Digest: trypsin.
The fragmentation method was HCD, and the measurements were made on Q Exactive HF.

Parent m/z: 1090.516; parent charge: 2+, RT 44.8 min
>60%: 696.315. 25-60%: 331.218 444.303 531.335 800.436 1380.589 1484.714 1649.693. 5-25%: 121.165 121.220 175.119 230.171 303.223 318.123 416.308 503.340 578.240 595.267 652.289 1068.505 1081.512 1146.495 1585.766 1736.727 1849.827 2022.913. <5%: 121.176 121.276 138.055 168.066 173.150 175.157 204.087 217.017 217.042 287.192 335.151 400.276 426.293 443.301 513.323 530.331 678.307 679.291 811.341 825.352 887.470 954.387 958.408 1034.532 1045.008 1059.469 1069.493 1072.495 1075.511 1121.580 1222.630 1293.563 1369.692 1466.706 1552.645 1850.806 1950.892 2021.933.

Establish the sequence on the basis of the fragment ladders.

Precursor record: m/z 1090.516 | charge 2+ | neutral mass 2179.017 Da.

Reading the y ions from the C-terminus, with water plus a proton (19.018) as the start:
y1 175.119: +156.101 = R
y2 335.151: +160.032 = C(+57.02)
y4 595.267: +260.116 = a gap (could be L/I + M(+15.99), or P + Y, in either order)
y5 696.315: +101.048 = T
y6 811.341: +115.026 = D
y7 958.408: +147.067 = F
y8 1059.469: +101.061 = T
y9 1146.495: +87.026 = S
y10 1293.563: +147.068 = F
y11 1380.589: +87.026 = S
y13 1552.645: +172.056 = a gap (could be D + G, in either order)
y14 1649.693: +97.048 = P
y15 1736.727: +87.034 = S
y16 1849.827: +113.100 = L/I
From: last y ion; to: whole peptide (MH+); difference: 330.20 = T with the terminal +229.16

Start at 1.007 (a proton) and follow the b series from the N-terminus:
b1 331.218: +330.211 = T with the terminal +229.16
b2 444.303: +113.085 = L/I
b3 531.335: +87.032 = S
b? 800.436: +269.101 = a stretch of undetermined residues
b? 887.470: +87.034 = S
b? 1034.532: +147.062 = F
b? 1121.580: +87.048 = S
b? 1222.630: +101.050 = T
b? 1369.692: +147.062 = F
b? 1484.714: +115.022 = D
b? 1585.766: +101.052 = T

Sequence with mass gaps: [TMT6plex]-TLSP[172.056]SFSTFDT[260.116]C[Carbamidomethyl]R. Each L may be isoleucine.

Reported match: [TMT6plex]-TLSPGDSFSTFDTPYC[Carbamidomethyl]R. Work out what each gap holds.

GD weighs 172.048, for the gap of 172.056.
PY weighs 260.116, for the gap of 260.116.
Its calculated mass is 2179.009 Da, and the precursor gives 2179.017.

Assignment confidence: very high, 99%
Annotation:
- 175.119: y(1)
- 230.171: whole tag
- 303.223: a(1)
- 318.123: y(2)-NH3
- 331.218: b(1)
- 335.151: y(2)
- 416.308: a(2)
- 426.293: b(2)-H2O
- 444.303: b(2)
- 503.340: a(3)
- 513.323: b(3)-H2O
- 531.335: b(3)
- 578.240: y(4)-NH3
- 595.267: y(4)
- 678.307: y(5)-H2O
- 679.291: y(5)-NH3
- 696.315: y(5)
- 800.436: b(6)
- 811.341: y(6)
- 825.352: y(14)++
- 887.470: b(7)
- 958.408: y(7)
- 1034.532: b(8)
- 1059.469: y(8)
- 1081.512: p-H2O++
- 1121.580: b(9)
- 1146.495: y(9)
- 1222.630: b(10)
- 1293.563: y(10)
- 1369.692: b(11)
- 1380.589: y(11)
- 1466.706: b(12)-H2O
- 1484.714: b(12)
- 1552.645: y(13)
- 1585.766: b(13)
- 1649.693: y(14)
- 1736.727: y(15)
- 1849.827: y(16)